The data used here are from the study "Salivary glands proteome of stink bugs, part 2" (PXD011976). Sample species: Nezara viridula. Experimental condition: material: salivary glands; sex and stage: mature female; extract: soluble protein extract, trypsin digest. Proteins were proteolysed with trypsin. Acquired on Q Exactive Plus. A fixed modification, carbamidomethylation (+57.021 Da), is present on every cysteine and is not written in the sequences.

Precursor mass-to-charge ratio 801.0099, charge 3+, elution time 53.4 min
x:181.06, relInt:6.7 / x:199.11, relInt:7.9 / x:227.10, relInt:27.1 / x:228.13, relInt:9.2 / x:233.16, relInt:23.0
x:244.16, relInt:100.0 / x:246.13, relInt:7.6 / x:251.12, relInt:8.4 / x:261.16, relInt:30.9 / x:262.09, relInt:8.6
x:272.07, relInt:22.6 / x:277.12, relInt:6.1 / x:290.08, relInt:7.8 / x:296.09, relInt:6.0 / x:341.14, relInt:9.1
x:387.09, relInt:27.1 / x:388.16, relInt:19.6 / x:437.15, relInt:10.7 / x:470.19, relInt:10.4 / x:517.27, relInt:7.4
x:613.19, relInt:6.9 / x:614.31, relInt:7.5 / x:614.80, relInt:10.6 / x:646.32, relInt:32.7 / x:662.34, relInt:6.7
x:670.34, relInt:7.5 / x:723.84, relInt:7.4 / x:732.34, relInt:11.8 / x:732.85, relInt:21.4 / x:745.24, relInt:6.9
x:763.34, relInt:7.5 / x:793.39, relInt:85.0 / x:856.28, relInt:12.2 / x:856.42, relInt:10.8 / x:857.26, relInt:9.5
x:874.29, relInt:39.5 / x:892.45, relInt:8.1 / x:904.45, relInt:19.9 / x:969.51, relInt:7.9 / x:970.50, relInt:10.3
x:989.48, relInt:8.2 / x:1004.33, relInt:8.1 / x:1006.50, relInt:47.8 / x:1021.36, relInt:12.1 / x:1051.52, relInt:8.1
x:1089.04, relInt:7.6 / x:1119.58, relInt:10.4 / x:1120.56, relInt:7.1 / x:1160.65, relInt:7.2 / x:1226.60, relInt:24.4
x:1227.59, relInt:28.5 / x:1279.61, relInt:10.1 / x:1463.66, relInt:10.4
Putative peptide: ECDPENEFTCLNVFECIPK, 0.99
Modified residues: only the fixed ones; Formula: C102H153N25O36S3; Error: +0.3 ppm; Share of listed intensity explained: 65%; Protein: Basement membrane-specific heparan sulfate proteoglycan core protein (NEZAVI_LOCUS5247, A0A9P0EID5); Residues: 393-411; Species: Nezara viridula; Residues the ladder does not order: E1-C2, D3-N6, C16-I17, P18-K19
Peak labels: 244.16 y2 +PK, 517.27 y4 +CI, 646.32 y5 +E, 793.39 y6 +F, 892.45 y7 +V, 1006.50 y8 +N, 1119.58 y9 +L, 1279.61 y10 +C, 290.08 b2 +EC, 745.24 b6, 874.29 b7 +E, 1021.36 b8 +F, 989.48 y8-NH3, 272.07 b2-H2O, 387.09 b3-H2O, 613.19 b5-H2O, 856.28 b7-H2O, 857.26 b7-NH3, 1004.33 b8-NH3, 262.09 a2, 199.11 int PE-CO, 227.10 int PE, 228.13 int LN, 277.12 int EF, 341.14 int PEN, 388.16 int CLN, 437.15 int FEC, 470.19 int PENE